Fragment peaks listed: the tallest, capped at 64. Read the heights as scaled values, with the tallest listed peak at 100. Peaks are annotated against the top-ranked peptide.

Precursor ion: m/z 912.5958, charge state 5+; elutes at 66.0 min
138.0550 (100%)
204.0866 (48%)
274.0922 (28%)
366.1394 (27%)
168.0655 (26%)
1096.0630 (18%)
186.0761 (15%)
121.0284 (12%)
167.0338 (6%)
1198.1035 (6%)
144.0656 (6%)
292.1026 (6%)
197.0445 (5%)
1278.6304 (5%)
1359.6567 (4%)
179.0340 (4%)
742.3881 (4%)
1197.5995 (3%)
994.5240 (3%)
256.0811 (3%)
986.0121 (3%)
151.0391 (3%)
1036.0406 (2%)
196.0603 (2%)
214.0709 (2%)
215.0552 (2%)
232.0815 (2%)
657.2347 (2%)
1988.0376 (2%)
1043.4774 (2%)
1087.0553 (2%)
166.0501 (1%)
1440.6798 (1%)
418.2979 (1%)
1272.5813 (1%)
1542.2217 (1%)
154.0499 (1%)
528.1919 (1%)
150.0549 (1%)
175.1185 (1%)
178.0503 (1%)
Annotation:
175.1185  y_1
742.3881  y_5
1043.4774  y_8
1272.5813  y_10
418.2979  b_1
138.0550  HexNAc fragment oxonium
144.0656  HexNAc fragment oxonium
168.0655  HexNAc-2H2O oxonium
186.0761  HexNAc-H2O oxonium
204.0866  HexNAc oxonium
274.0922  NeuAc-H2O oxonium
292.1026  NeuAc oxonium
366.1394  HexHexNAc oxonium
528.1919  Hex2HexNAc oxonium
657.2347  HexHexNAcNeuAc oxonium
994.5240  Y0++
1096.0630  Y1++
1197.5995  Y2++
1278.6304  Y3++
1359.6567  Y4++
1440.6798  Y5++
1988.0376  Y0
1198.1035  Y2++ iso1
Proposed peptide: [TMTpro]-LAN[Glycan:HexNAc5Hex6NeuAc2]LTQGEDQYYLR at M+1, 0.90
Modified residues: a TMTpro tag on the N-terminus and an N-glycan of composition HexNAc5Hex6NeuAc2 on N3
Formula: C180[13C]7H298N28[15N]2O99
Monoisotopic mass: 4556.9382 Da
Backbone bonds with an ion: 5 of 13
From protein: Clusterin (CLU, P10909)
Location: 372-385
Taxon: Homo sapiens
Measured neutral mass: 4557.943 Da (M+1 peak)
Order not shown by the fragments: A2-L4, T5-Q6, G7-D9, Q10-L13

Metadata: The sample comes from Homo sapiens. Conditions of this sample: material: aortic valve leaflet; extract: guanidine HCl extract, glycopeptide enriched (HILIC-Z); multiplexed groups: control valve, noncalcified and calcified regions of diseased valve, pooled reference. Proteins were digested with trypsin. Data were collected with HCD fragmentation on Orbitrap Ascend.